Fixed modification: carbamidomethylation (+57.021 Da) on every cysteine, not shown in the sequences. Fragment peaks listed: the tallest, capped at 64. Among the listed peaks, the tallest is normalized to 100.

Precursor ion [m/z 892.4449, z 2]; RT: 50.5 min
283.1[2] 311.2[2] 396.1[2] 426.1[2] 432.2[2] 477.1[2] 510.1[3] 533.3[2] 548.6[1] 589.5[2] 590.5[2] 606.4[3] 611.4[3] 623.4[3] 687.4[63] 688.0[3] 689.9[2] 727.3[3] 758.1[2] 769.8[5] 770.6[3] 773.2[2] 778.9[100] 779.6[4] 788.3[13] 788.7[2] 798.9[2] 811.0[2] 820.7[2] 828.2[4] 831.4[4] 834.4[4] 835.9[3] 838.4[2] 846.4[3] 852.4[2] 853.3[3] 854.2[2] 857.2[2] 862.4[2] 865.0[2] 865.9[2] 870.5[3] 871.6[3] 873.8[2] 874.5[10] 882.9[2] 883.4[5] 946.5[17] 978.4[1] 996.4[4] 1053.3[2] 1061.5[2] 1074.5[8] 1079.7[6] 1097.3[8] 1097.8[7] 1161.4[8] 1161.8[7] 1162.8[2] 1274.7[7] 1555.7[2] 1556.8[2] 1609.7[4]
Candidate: INPGQLSQGTTPGTQER, near certain, 99%
PTMs: none; Formula: C73H122N24O28; Explained intensity: 68%; Bond coverage: 10 of 16; Protein match: DUF6815 domain-containing protein (AB1Y20_007613, A0AB34IVD7); Residues: 129-145; Stretches of unproven order: P3-Q5, G9-T10, P12-G13, T14-E16
Fragment ions: {"533.3": "y4", "687.4": "y6", "788.3": "y7", "946.5": "y9", "1074.5": "y10", "1161.4": "y11", "1274.7": "y12", "1556.8": "y15", "778.9": "y15^2+", "835.9": "y16^2+", "510.1": "b5", "623.4": "b6", "838.4": "b8", "996.4": "b10", "1097.8": "b11", "1609.7": "b16", "606.4": "b6-NH3", "1079.7": "b11-H2O", "883.4": "prec-H2O^2+"}

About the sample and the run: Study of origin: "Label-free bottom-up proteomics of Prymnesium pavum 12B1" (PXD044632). Species: Prymnesium parvum. Recorded for this sample: strain: 12B1; material: lyophilized cell pellet; extract: tryptic peptides (urea/SDS lysate). Proteolysis was carried out with trypsin. The fragmentation method was CID, and the measurements were made on Orbitrap Fusion. Fragment masses are of low resolution, good to about 0.5 m/z.